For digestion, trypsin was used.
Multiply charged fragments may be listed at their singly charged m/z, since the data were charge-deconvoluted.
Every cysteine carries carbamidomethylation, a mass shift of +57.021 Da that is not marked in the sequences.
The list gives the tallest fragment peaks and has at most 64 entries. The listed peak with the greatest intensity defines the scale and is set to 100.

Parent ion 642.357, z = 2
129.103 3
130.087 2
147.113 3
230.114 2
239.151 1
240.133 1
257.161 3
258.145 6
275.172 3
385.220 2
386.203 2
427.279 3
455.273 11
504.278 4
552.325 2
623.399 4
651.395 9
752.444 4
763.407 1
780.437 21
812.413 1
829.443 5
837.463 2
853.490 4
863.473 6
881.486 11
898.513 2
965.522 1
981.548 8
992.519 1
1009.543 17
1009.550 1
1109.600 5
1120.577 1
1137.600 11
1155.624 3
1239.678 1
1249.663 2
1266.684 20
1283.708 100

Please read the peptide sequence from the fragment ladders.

From precursor m/z 642.357 and charge 2+, the neutral mass comes to 1282.699 Da.

Here is the y series, read from the C-terminus and starting from water plus a proton (19.018):
y1 147.113: +128.095 = K
y2 275.172: +128.059 = Q
y4 504.278: +229.106 = tentatively Q + T, order unknown
y? 829.443: +325.165 = a gap that this step does not resolve
Difference between MH+ and the last y ion: 454.26 = a gap that this step does not resolve

b series from the N-terminal end, starting value H+ (1.007):
b? 455.273: +454.266 = a gap that this step does not resolve
b? 552.325: +97.052 = P
b? 651.395: +99.070 = V
b? 780.437: +129.042 = E
b? 881.486: +101.049 = T
b? 1009.543: +128.057 = Q
b? 1137.600: +128.057 = Q
From the last b ion to the whole peptide (MH+, less water): 128.10 = K

Combined: (454.266 Da)PVETQQK. These steps give only the mass of each gap.

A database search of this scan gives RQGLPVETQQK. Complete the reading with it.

454.266: RQGL, 454.265 by calculation
The peptide's calculated mass is 1282.699 Da.

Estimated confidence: confident
Interpreted peaks: y1-18 (129.10), y1-17 (130.09), y1 (147.11), internal TQ (230.11), y2-18 (257.16), y2-17 (258.15), y2 (275.17), y3-18 (385.22), y3-17 (386.20), a4 (427.28), b4 (455.27), y4 (504.28), b5 (552.33), a6 (623.40), b6 (651.40), a7 (752.44), b7-17 (763.41), b7 (780.44), y7-17 (812.41), y7 (829.44), a8 (853.49), b8-18 (863.47), b8 (881.49), a9 (981.55), b9-17 (992.52), b9 (1009.54), y10-18 (1109.60), b10-17 (1120.58), b10 (1137.60), parent (1283.71)